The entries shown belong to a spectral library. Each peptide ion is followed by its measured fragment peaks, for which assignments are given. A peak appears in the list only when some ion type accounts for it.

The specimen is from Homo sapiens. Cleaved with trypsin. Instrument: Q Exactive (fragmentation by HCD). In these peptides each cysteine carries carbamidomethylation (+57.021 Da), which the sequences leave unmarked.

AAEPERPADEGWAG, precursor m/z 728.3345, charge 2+
```text
143.082 = 44 "b2+"
147.076 = 24 "y2+"
159.092 = 100 "immonium W"
169.097 = 5 "internal PA"
173.092 = 19 "internal AE-CO"
187.071 = 5 "internal AD"
201.087 = 43 "internal AE"
227.103 = 5 "internal EP"
244.109 = 9 "internal GW"
258.125 = 8 "internal WA"
272.123 = 10 "b3+"
333.156 = 8 "y3+"
383.202 = 7 "internal PER"
592.771 = 7 "y11++"
654.315 = 12 "b6+"
666.319 = 25 "internal PERPAD"
690.814 = 10 "b13++"
802.338 = 5 "y8+"
822.411 = 8 "b8+"
937.437 = 21 "b9+"
958.440 = 5 "y9+"
1066.480 = 6 "b10+"
1123.500 = 49 "b11+"
1184.534 = 36 "y11+"
1281.592 = 7 "a12+"
1309.584 = 10 "b12+"
```
How sure: 99%

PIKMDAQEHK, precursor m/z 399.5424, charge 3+
```text
129.102 = 100 "y1-H2O+"
130.086 = 17 "y1-NH3+"
147.113 = 19 "y1+"
183.149 = 33 "a2+"
211.144 = 7 "b2+"
266.160 = 12 "y2-H2O+"
284.173 = 13 "y2+"
293.157 = 7 "b5++"
306.659 = 5 "y5++"
393.869 = 5 "precursor-NH3+++"
395.206 = 9 "y3-H2O+"
413.215 = 5 "y3+"
484.734 = 5 "y8-H2O++"
485.226 = 7 "y8-NH3++"
493.740 = 13 "y8++"
524.245 = 5 "y4-NH3+"
541.269 = 6 "y4+"
550.276 = 5 "y9++"
612.306 = 10 "y5+"
727.338 = 12 "y6+"
840.370 = 6 "y7-H2O+"
841.350 = 6 "y7-NH3+"
858.380 = 21 "y7+"
```
How sure: 99%